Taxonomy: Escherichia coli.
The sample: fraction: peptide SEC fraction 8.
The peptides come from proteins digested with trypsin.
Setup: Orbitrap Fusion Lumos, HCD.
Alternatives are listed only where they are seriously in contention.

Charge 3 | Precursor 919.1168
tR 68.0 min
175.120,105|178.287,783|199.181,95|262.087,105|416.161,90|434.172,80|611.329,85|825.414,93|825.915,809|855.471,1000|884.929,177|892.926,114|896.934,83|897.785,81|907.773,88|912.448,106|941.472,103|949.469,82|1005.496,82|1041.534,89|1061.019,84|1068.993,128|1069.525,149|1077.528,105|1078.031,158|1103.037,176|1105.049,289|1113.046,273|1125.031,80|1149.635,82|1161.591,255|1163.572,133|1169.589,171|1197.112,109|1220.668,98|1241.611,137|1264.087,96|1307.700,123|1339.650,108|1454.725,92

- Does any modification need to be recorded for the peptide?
  Yes, as follows: oxidation on M1.

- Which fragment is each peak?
  611.329 is y(5) | 1041.534 is y(8) | 1241.611 is y(10) | 1454.725 is y(13) | 884.929 is y(16)^2+ | 941.472 is y(17)^2+ | 1005.496 is y(18)^2+ | 1069.525 is y(19)^2+ | 1105.049 is y(20)^2+ | 1161.591 is y(21)^2+ | 1197.112 is y(22)^2+ | 262.087 is b(2) | 434.172 is b(4) | 1061.019 is y(19)-NH3^2+ | 416.161 is b(4)-H2O | 897.785 is prec-CH4SO^3+

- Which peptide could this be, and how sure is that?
  M(+15.99)NTALAQQIANEGGVEAWMIAQQHK
Assignment confidence: very high, 99%